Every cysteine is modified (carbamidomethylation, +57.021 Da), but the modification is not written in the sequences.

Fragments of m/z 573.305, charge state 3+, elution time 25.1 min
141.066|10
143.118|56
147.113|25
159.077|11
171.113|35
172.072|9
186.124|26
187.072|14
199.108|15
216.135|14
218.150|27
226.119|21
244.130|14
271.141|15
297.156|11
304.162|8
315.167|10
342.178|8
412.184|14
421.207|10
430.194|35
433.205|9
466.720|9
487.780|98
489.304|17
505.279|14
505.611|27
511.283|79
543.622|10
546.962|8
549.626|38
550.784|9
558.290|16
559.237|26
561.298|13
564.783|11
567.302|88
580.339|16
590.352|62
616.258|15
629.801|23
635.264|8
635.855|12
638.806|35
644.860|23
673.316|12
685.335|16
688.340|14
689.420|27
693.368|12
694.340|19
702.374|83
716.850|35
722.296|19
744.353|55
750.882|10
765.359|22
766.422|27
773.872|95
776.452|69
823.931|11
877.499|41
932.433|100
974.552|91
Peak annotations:
- y1, 147.11
- y2, 218.15
- y5, 489.30
- y6, 590.35
- y7, 689.42
- y8, 776.45
- y9, 877.50
- y10, 974.55
- y10++, 487.78
- y12++, 580.34
- y13++, 644.86
- y14++, 702.37
- y15++, 766.42
- y15+++, 511.28
- y16++, 823.93
- y16+++, 549.63
- b2, 187.07
- b3, 315.17
- b4, 430.19
- b5, 559.24
- b6, 616.26
- b7, 744.35
- b8++, 421.21
- b11++, 564.78
- b14++, 694.34
- b15++, 750.88
- y13-H2O++, 635.86
- y14-H2O++, 693.37
- b3-H2O, 297.16
- b4-H2O, 412.18
- b14-H2O++, 685.34
- a2, 159.08
- precursor-H2O+++, 567.30
- int. GK, 186.12
- int. PT, 199.11
- int. DK-CO, 216.14
- int. DK, 244.13
Best candidate: ADKDEGKPTSVTSALAK
P(correct): 0.99
Modifications: none
Elemental formula: C72H124N20O28
Monoisotopic mass: 1716.8894 Da
Share of listed intensity explained: 65%
Backbone bonds with an ion: 15 of 16
Protein match: MICOS complex subunit MIC60 (Immt, A0A9J7JYY5)
Location: 168-184
Protein's organism: Cricetulus griseus
Looks chimeric with: AVNGVESKPLSSDEER/3 at m/z 572.95, with b2 171.11, y2 304.16, b4 342.18, y3 433.21, y5 635.26, y6 722.30, y8 932.43

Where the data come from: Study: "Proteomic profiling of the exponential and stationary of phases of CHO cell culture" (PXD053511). The sample was sourced from Cricetulus griseus. The sample: strain: CHO-K1GS (non-antibody producing); material: cell pellet; medium: CD FortiCHO with 4 mM L-glutamine; treatment: cycloheximide before harvest; dose: 100 µg/ml for 5 min; time: 96 h (exponential phase). Protein cleavage by trypsin. Spectra were acquired by HCD fragmentation; the instrument was Orbitrap Eclipse.